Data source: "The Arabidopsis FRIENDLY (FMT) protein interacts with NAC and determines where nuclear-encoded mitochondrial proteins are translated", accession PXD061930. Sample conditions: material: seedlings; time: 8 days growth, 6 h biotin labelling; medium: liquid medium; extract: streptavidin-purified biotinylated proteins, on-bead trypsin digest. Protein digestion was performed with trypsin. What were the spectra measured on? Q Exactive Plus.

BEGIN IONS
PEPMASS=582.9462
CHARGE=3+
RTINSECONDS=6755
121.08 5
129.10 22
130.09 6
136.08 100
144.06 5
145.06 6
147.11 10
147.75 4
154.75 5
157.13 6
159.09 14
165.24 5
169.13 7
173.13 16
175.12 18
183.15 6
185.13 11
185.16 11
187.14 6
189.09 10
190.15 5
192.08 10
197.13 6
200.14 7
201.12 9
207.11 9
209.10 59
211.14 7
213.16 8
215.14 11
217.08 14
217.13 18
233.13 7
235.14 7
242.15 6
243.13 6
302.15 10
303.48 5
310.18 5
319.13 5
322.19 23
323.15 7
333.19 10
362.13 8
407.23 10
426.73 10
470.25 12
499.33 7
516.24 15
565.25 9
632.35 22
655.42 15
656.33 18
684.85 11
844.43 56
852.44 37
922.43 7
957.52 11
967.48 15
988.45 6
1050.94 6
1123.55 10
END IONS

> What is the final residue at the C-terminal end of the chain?
Arginine, R.

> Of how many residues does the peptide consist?
The peptide has 15 residues.

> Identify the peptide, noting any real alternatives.
1) DTYPFGVDPVWHGTR (prob. 0.99)

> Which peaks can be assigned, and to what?
Y immonium = 136.08, y7 = 852.44, y5 = 656.33, y1 = 175.12, y8 = 967.48, int PFGVD = 516.24, W immonium = 159.09, b2 = 217.08, y4 = 470.25, y10 = 1123.55, y3 = 333.19, int PFG = 302.15, y7^2 = 426.73, a2 = 189.09, b3-H2O = 362.13

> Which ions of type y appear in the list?
y1, y3, y4, y5, y7, y8 and y10.

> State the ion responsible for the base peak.
Ion Y immonium is the peak at m/z 136.08: the immonium ion of tyrosine.

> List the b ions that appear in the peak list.
b2.

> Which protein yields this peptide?
V-type proton ATPase subunit a2 (VHA-a2, Q9SJT7), residues 523 to 537 (not unique: other genes encoding it, 1).